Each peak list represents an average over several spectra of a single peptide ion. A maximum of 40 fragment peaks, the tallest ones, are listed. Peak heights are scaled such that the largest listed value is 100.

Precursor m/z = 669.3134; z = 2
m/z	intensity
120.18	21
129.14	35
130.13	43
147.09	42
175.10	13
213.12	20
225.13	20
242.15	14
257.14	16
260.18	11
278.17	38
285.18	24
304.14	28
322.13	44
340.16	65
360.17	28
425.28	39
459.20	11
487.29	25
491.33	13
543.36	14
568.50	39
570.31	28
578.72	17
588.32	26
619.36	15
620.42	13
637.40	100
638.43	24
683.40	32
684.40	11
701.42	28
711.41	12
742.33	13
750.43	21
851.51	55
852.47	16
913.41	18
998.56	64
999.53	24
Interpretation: DSHFTLPDFMK
Conf.: 99%
Not ruled out: none in contention
Matched intensity: 79%
Backbone bonds with an ion: 8 of 10
Stretches of unproven order: D1-S2, P7-D8
Fragment assignments:
120.18 → Imm-F
129.14 → y1-H2O
130.13 → y1-NH3
147.09 → y1
175.10 → a2
260.18 → y2-H2O
278.17 → y2
322.13 → b3-H2O
340.16 → b3
425.28 → y3
459.20 → a4
487.29 → b4
568.50 → y9++
570.31 → b5-H2O
588.32 → b5
619.36 → y5-H2O
637.40 → y5
638.43 → y5 isotope
683.40 → b6-H2O
684.40 → b6-H2O isotope
701.42 → b6
750.43 → y6
851.51 → y7
852.47 → y7 isotope
913.41 → b8
998.56 → y8
999.53 → y8 isotope

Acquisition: The sample was taken from Zea mays. Fragmentation was done with HCD. The fragment scans are low resolution (about ±0.5 m/z).